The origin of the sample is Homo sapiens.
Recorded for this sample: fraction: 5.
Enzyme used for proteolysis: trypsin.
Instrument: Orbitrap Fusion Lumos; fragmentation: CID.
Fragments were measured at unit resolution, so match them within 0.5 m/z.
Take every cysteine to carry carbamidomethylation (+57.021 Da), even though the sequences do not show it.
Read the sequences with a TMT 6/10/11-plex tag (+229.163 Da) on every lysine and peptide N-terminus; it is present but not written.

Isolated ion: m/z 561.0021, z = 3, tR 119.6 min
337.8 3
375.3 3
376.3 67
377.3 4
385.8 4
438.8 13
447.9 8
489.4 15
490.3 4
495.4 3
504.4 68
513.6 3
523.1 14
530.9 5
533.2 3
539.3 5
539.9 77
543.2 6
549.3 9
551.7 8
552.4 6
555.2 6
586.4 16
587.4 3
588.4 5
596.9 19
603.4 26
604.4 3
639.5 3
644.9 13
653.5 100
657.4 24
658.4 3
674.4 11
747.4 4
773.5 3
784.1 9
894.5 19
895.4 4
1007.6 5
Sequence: IDTTSFLANLK, high
Formula: C71[13C]8H131N15[15N]2O22
Calculated mass: 1679.9864 Da
Bond coverage: 6 of 10
From protein: Outer kinetochore KNL1 complex subunit KNL1 (KNL1, Q8NG31)
Location: 203-213
Organism: Homo sapiens
Precursor neutral mass: 1679.984 Da
Peak assignments: 337.8 y4 2+; 376.3 y1; 377.3 y1 13C; 438.8 b6-H2O 2+; 447.9 b6 2+; 489.4 y2; 490.3 y2 13C; 495.4 b7-H2O 2+; 504.4 b7 2+; 530.9 b8-H2O 2+; 539.9 b8 2+; 586.4 y3-NH3; 587.4 y3-NH3 13C; 596.9 b9 2+; 603.4 y3; 604.4 y3 13C; 653.5 b10 2+; 657.4 y4-NH3; 658.4 y4-NH3 13C; 674.4 y4; 747.4 b5; 894.5 b6; 895.4 b6 13C; 1007.6 b7